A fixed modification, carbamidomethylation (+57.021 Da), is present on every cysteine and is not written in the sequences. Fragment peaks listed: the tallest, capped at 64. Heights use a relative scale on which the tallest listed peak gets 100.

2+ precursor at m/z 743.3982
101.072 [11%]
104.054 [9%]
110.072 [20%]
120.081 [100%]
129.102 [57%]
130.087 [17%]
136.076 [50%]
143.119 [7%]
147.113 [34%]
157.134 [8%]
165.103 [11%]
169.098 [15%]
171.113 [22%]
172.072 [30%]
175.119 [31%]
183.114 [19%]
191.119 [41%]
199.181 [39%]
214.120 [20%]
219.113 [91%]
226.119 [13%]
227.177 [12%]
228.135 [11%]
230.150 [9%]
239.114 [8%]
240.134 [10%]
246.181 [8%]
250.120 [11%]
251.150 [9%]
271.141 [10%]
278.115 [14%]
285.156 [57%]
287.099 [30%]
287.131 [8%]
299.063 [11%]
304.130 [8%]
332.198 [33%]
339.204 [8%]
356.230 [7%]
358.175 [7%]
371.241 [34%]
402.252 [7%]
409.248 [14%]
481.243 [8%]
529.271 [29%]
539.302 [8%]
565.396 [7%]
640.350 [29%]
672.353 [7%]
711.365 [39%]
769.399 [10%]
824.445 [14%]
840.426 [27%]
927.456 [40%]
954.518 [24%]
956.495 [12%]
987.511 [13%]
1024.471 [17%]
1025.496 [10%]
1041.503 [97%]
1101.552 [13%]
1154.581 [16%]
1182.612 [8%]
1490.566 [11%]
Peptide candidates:
#1 FALLNSAETHLNR (99%)
Modifications: none | Elemental formula: C65H104N20O20 | Calculated mass: 1484.7736 Da | Error: +5.6 ppm | Explained intensity: 46% | Precursor neutral mass: 1484.782 Da | Order not shown by the fragments: F1-A2, L11-N12
Peak assignments: 110.072 Imm-H; 120.081 Imm-F; 175.119 y1; 191.119 a2; 199.181 internal LL-CO; 219.113 b2; 227.177 internal LL; 228.135 internal LN; 239.114 internal TH; 251.150 internal HL; 332.198 b3; 402.252 y3; 481.243 internal ETHL; 539.302 y4; 640.350 y5; 769.399 y6; 840.426 y7; 927.456 y8; 1024.471 y9-NH3; 1041.503 y9; 1154.581 y10
Looks chimeric with: IGNVNYLGSGTYVK/2 at m/z 742.89, with 147.113 y1; 171.113 b2; 246.181 y2; 285.156 b3; 711.365 y7; 824.445 y8; 987.511 y9; 1101.552 y10

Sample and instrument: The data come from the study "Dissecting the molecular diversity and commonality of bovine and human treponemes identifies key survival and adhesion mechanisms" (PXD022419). Sample details: material: cell pellet. Proteins were digested with trypsin. Recorded on Q Exactive.